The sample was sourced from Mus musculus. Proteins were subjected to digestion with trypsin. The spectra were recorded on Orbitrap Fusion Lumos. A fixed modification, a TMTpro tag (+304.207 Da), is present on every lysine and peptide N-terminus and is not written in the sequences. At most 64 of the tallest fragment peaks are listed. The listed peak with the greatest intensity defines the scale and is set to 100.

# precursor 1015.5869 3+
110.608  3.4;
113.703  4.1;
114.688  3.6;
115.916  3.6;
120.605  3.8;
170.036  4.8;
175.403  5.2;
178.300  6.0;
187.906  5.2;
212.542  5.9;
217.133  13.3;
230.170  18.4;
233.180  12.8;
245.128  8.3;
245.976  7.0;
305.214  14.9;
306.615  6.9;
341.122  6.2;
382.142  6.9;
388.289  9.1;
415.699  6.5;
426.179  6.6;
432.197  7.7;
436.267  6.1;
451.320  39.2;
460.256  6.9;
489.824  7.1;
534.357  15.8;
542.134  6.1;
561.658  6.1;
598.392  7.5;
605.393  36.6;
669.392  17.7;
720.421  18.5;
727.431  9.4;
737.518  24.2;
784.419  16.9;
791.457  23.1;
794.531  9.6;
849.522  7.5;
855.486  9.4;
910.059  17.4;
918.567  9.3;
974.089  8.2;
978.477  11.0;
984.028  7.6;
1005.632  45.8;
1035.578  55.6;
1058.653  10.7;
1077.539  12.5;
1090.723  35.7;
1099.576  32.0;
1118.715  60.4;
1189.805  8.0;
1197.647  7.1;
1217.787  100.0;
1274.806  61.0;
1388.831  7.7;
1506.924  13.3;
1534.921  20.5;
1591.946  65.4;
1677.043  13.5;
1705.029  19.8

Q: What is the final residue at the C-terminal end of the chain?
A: It is lysine (K).

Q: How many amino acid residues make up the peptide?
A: It has 20 residues.

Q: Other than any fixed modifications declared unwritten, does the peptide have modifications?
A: Yes, report oxidation on M19.

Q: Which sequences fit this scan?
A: KGPNIVGPYGILQPFADAM[+15.9949]K (prob. 99%)

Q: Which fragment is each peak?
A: internal PF-CO at 217.133, internal PF at 245.128, whole tag at 305.214, y1 at 451.320, y2-CH4SO at 534.357, y3-CH4SO at 605.393, y3 at 669.392, y4-CH4SO at 720.421, b1 at 737.518, y4 at 784.419, y5-CH4SO at 791.457, b2 at 794.531, b4 at 1005.632, y7-CH4SO at 1035.578, a5 at 1090.723, y7 at 1099.576, b5 at 1118.715, b6 at 1217.787, b7 at 1274.806, a9 at 1506.924, b9 at 1534.921, b10 at 1591.946, a11 at 1677.043, b11 at 1705.029

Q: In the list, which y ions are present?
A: y1, y3, y4 and y7.